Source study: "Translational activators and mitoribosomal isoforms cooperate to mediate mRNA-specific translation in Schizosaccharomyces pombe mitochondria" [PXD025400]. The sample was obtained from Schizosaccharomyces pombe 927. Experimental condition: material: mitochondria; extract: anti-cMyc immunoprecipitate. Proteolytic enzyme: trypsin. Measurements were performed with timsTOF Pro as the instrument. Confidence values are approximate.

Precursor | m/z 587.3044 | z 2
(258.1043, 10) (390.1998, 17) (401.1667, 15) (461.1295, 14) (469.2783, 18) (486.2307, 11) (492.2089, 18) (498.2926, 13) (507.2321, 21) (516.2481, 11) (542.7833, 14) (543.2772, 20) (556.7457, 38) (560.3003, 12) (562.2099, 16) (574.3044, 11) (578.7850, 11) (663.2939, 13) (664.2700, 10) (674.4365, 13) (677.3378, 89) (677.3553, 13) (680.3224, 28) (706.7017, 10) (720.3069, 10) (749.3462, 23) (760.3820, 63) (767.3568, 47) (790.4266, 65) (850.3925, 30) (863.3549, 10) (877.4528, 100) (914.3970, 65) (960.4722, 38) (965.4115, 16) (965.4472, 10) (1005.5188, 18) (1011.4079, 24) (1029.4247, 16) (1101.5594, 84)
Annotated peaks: [(507.23, "y4"), (542.78, "y10-18^2+"), (543.28, "y10-17^2+"), (578.79, "p-17^2+"), (677.34, "y6"), (790.43, "y7"), (877.45, "y8"), (1005.52, "y9")]
Call: APQSLGLC[+57.0215]TAR - 99%
Mods: carbamidomethylation on C8
Elemental formula: C48H84N16O16S
Theoretical neutral mass: 1172.5972 Da
Precursor mass error: -2.5 ppm
Matched intensity: 32%
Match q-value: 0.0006